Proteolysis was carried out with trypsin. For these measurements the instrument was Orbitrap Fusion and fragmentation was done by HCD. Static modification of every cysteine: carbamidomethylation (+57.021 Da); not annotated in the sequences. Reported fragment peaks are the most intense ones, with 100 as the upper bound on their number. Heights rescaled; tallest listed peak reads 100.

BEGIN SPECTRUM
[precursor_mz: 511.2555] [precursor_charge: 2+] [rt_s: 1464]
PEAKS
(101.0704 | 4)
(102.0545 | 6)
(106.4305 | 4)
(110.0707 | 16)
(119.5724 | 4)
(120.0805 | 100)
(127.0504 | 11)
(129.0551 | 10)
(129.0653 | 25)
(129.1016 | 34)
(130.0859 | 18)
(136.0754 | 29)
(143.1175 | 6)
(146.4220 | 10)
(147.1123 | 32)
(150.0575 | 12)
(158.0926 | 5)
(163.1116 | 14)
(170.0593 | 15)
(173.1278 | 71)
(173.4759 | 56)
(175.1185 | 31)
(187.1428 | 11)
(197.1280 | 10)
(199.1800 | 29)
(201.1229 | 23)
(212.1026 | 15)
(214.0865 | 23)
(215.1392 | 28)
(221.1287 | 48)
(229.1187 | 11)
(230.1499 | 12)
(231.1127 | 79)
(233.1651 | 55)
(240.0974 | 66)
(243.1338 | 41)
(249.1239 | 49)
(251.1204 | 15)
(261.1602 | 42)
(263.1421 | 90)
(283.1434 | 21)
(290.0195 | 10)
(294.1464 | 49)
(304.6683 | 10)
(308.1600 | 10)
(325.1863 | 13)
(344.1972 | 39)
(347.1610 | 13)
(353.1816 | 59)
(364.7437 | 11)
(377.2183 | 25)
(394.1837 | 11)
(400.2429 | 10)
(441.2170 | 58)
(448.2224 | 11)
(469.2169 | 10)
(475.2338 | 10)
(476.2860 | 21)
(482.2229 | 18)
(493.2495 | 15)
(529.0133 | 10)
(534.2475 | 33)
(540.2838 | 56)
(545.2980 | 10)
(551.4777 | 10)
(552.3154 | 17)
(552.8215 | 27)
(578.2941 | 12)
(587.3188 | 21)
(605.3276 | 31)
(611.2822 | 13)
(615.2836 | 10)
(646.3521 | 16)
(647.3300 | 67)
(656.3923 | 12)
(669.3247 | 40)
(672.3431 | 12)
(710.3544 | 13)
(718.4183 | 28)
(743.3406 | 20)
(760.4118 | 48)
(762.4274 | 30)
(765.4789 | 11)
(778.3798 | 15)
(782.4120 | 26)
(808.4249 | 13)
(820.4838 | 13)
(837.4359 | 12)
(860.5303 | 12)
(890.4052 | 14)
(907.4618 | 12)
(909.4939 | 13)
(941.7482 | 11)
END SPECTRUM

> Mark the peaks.
y1 +K = 147.1123; y2 +M[+15.9949] = 294.1464; y3 +F = 441.2170; y4 +V = 540.2838; y5 +E = 669.3247; y6 +L = 782.4120; b2 +[-17.0265]-QQ = 240.0974; b3 +L = 353.1816; b4 +E = 482.2229; y1-H2O = 129.1016; y1-NH3 = 130.0859; y2-CH4SO = 230.1499; y3-CH4SO = 377.2183; y4-CH4SO = 476.2860; y5-CH4SO = 605.3276; b6-H2O = 710.3544; a2 = 212.1026; a3 = 325.1863; imm(Q) = 101.0704; imm(E) = 102.0545; imm(F) = 120.0805

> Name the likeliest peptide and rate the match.
[-17.0265]-QQLEVFM[+15.9949]K (0.99)